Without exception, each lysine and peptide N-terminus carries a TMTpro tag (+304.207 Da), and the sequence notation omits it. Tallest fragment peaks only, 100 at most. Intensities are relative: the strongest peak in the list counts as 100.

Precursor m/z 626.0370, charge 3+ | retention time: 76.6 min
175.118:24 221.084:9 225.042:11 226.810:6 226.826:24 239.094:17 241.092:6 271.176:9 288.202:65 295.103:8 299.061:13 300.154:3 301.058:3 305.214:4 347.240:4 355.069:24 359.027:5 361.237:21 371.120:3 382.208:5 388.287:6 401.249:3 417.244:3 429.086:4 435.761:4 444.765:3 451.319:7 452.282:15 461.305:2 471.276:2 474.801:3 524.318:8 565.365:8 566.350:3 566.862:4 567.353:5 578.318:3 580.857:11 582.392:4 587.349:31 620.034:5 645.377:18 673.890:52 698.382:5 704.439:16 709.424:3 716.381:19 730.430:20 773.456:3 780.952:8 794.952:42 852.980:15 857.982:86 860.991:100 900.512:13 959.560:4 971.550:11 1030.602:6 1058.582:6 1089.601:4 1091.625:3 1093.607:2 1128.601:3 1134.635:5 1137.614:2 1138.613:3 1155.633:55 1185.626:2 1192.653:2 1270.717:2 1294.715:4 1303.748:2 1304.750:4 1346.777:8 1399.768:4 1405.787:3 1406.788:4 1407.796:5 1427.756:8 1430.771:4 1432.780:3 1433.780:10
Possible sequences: {"FLRPSAAIEGIEIR": "99%"}
Modifications: only the fixed ones
Elemental formula: C79[13C]7H143N21[15N]2O23
Mass error: -0.6 ppm
Matched intensity: 50%
Bonds covered: 13 of 13
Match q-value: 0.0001
Protein match: Translocation and assembly module TamB C-terminal domain-containing protein (Bd2494, Q6MKB2)
Residues the ladder does not order: none
Peak labels: 175.118 (y_1), 288.202 (y_2), 417.244 (y_3), 587.349 (y_5), 900.512 (y_8), 971.550 (y_9), 1058.582 (y_10), 1155.633 (y_11), 578.318 (y_11++), 452.282 (b_1), 565.365 (b_2), 361.237 (b_3++), 524.318 (b_7++), 580.857 (b_8++), 645.377 (b_9++), 1346.777 (b_10), 673.890 (b_10++), 730.430 (b_11++), 794.952 (b_12++), 271.176 (y_2-NH3), 698.382 (y_6-H2O), 1137.614 (y_11-H2O), 1138.613 (y_11-NH3), 1294.715 (y_12-NH3), 1407.796 (y_13-NH3), 704.439 (b_3-NH3), 401.249 (b_4-NH3++), 444.765 (b_5-NH3++), 959.560 (b_6-NH3), 1030.602 (b_7-NH3), 620.034 (parent-H2O+++), 300.154 (internal-IEG), 305.214 (whole tag)

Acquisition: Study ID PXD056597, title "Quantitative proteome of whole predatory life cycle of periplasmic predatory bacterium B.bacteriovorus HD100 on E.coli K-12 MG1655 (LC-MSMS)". The sample was sourced from Bdellovibrio bacteriovorus HD100. Sample conditions: strain: HD100 and K-12 MG1655; material: cell pellet; genotype: wild type; medium: Ca/HEPES buffer. Digestion enzyme: trypsin. Instrument of acquisition: Orbitrap Fusion Lumos.